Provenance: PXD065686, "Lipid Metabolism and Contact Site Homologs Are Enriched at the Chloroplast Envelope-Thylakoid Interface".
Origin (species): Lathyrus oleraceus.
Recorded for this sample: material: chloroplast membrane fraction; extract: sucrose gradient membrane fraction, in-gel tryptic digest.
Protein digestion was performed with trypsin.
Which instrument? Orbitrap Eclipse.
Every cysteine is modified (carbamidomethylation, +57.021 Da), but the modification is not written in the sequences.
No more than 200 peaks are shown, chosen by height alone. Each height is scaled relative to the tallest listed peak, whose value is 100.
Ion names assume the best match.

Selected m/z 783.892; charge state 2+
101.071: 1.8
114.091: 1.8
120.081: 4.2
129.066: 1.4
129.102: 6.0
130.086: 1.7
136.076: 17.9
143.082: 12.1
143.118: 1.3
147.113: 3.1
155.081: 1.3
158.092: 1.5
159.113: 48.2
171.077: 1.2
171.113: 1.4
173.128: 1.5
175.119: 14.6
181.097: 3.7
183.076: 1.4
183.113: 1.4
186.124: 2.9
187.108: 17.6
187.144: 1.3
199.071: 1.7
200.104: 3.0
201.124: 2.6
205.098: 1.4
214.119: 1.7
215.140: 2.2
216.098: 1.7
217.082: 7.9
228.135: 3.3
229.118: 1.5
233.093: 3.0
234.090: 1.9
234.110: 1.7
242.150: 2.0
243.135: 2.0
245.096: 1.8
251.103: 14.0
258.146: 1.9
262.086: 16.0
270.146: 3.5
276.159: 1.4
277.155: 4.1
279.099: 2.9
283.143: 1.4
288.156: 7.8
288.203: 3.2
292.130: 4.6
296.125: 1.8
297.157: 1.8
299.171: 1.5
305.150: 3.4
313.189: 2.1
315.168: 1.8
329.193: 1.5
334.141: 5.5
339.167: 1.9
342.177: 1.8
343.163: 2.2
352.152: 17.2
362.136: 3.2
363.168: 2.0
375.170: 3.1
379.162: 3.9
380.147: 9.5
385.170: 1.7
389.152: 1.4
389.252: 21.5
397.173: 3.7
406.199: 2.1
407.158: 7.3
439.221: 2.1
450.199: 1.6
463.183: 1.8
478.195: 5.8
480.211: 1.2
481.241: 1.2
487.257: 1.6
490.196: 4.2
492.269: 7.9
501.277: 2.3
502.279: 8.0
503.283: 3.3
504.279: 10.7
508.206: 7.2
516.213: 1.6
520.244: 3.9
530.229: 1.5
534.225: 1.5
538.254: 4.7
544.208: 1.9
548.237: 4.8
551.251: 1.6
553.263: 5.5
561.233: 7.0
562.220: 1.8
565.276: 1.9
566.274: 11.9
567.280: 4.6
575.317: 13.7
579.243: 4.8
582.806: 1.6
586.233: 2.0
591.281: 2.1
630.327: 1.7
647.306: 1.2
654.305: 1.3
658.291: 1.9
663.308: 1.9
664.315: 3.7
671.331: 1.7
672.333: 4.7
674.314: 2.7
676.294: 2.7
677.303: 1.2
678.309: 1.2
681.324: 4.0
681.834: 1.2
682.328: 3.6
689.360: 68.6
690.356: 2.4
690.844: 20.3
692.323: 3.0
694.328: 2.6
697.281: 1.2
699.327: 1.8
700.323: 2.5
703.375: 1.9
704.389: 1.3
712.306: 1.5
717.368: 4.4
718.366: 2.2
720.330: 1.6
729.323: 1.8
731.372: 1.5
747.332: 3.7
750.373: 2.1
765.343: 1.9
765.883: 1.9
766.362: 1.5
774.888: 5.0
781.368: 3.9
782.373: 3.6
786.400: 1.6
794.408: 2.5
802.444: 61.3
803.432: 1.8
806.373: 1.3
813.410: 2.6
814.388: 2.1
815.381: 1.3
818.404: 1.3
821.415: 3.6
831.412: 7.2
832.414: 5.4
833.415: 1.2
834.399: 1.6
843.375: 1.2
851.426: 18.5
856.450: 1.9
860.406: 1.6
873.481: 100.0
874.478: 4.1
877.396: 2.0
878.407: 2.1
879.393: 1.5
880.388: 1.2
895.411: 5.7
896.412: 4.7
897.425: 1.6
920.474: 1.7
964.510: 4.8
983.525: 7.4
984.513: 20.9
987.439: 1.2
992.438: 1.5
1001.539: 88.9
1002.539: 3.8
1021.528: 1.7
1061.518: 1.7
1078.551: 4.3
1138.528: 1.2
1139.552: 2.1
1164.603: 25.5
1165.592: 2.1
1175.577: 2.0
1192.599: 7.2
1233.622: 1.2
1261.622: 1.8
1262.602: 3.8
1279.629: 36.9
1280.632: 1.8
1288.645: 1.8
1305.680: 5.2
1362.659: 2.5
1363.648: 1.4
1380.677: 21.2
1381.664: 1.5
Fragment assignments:
ion	m/z
y1	175.119
y2	288.203
y3	389.252
y4	504.279
y5	575.317
y6	689.360
y7	802.444
y8	873.481
y9	1001.539
y9++	501.277
y10	1164.603
y10++	582.806
y11	1279.629
y12	1380.677
y12++	690.844
b2	187.108
b3	288.156
b7	765.343
y1-NH3	158.092
y4-NH3	487.257
y6-NH3	672.333
y8-NH3	856.450
y9-H2O	983.525
y9-NH3	984.513
y9-H2O++	492.269
y11-H2O	1261.622
y11-NH3	1262.602
y12-H2O	1362.659
y13-H2O++	731.372
b3-H2O	270.146
b4-H2O	385.170
b5-H2O	548.237
b6-H2O	676.294
b7-H2O	747.332
a2	159.113
precursor-H2O++	774.888
internal VT-CO	173.128
internal VT-H2O	183.113
internal TL-CO	187.144
internal TN[Deamidated]-H2O	199.071
internal QA	200.104
internal VT	201.124
internal TL	215.140
internal TN[Deamidated]	217.082
internal IN	228.135
internal N[Deamidated]Y-CO	251.103
internal N[Deamidated]Y	279.099
internal YQ	292.130
internal AIN	299.171
internal QAI	313.189
internal TN[Deamidated]Y-H2O	362.136
internal YQA	363.168
internal TN[Deamidated]Y	380.147
internal N[Deamidated]YQ	407.158
internal N[Deamidated]YQA	478.195
internal TN[Deamidated]YQ	508.206
Imm-Q	101.071
Imm-Y	136.076
b6-H2O isotope	677.303
y8 isotope	874.478
y9 isotope	1002.539
y11 isotope	1280.632
Candidate: SVTN[Deamidated]YQAINADTLR - 0.99
Elemental formula: C66H107N19O25 | Intensity explained: 65% | Observed mass: 1565.769 Da